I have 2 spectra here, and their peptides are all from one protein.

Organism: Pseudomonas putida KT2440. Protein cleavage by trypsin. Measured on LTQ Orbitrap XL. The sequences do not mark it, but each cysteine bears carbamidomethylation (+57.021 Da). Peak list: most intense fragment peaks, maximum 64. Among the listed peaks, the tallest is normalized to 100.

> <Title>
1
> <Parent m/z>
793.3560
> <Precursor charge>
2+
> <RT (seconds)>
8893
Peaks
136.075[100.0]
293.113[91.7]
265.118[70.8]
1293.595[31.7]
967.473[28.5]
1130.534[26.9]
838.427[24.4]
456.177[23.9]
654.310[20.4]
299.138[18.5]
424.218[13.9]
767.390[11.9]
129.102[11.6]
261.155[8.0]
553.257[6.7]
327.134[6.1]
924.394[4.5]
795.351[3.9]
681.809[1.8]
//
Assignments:
261.16	y2 +NK
424.22	y3 +Y
553.26	y4 +E
654.31	y5 +T
767.39	y6 +L
838.43	y7 +A
967.47	y8 +E
1130.53	y9 +Y
1293.60	y10 +Y
293.11	b2 +YE
456.18	b3 +Y
129.10	y1-H2O
265.12	a2
299.14	int(YY-CO)
327.13	int(YY)
136.08	imm Y
Proposed sequence: YEYYEALTEYNK
Assignment confidence: almost certain, 99%
Not ruled out: -

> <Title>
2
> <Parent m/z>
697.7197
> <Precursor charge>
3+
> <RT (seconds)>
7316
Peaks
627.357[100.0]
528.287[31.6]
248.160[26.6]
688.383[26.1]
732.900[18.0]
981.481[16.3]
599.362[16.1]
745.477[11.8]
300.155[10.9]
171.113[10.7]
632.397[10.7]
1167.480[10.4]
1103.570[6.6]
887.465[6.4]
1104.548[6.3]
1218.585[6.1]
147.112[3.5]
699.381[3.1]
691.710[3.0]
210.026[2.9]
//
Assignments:
147.11	y1 +K
248.16	y2 +T
632.40	y6
745.48	y7 +I
732.90	y13++
528.29	b5
627.36	b6 +V
887.47	b8 +PY
1218.59	b11 +TDD
599.36	a6
691.71	precursor-H2O+++
171.11	int(VA)
Proposed sequence: RNGTVVPYTDDKITVAITK
Assignment confidence: almost certain, 99%
Not ruled out: -

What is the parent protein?
Ribonucleoside-diphosphate reductase (nrdA, Q88NM8).

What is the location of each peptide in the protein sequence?
RNGTVVPYTDDKITVAITK (37-55), YEYYEALTEYNK (524-535).

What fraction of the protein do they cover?
Of the 959 residues in the protein, the peptides cover 31, or 3%.